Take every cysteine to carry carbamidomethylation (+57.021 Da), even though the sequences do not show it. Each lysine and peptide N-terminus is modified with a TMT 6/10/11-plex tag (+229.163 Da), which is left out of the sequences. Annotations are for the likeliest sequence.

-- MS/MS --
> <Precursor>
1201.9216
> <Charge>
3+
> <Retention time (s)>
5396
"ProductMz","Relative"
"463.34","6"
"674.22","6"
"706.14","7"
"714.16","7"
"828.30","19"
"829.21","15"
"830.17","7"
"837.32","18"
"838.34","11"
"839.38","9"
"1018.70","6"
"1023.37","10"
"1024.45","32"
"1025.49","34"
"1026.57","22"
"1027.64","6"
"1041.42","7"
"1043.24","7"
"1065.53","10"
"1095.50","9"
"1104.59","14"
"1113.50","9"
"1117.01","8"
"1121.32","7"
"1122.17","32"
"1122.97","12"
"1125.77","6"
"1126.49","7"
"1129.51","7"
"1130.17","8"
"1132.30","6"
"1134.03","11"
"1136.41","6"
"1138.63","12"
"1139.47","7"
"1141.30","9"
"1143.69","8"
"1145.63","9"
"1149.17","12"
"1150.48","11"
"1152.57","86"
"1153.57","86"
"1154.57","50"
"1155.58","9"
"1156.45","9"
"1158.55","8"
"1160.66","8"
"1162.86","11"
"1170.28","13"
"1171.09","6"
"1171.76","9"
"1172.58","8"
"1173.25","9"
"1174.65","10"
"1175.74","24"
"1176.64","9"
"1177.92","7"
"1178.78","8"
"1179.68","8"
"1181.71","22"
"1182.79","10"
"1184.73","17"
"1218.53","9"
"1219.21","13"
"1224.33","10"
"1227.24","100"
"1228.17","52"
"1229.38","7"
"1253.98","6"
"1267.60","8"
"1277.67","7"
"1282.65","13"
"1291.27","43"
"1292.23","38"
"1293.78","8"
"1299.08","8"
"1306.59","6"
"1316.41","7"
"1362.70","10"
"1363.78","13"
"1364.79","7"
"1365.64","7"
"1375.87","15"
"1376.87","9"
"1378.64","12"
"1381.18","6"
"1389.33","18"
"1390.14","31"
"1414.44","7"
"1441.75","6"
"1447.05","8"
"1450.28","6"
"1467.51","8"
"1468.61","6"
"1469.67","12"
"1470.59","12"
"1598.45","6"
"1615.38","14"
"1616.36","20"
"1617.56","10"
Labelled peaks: 837.32 = y5, 1023.37 = y7, 1177.92 = y18++, 714.16 = b4, 828.30 = b5, 1024.45 = b7, 1152.57 = b8, 1362.70 = b10, 1291.27 = b20++, 838.34 = y5 isotope
Peptide candidates:
  ELLENPVQPINDM(ox)SYFGCLDSVMENSK (prob. 70%)
  ELLENPVQPINDMSYFGCLDSVM(ox)ENSK (prob. 20%)
Localization is not certain.

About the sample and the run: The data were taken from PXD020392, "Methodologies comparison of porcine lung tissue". The sample originates from Sus scrofa domesticus. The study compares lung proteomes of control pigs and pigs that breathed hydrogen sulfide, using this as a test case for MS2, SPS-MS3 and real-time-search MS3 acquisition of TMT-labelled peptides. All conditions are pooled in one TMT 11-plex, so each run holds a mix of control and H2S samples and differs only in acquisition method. Sample details: material: lung tissue; tmt mix: control and hydrogen sulfide inhalation lung samples; fraction: fraction 4. The enzyme used for digestion was trypsin. For these measurements the instrument was Orbitrap Fusion Lumos and fragmentation was done by CID. Fragment masses are of low resolution, good to about 0.5 m/z.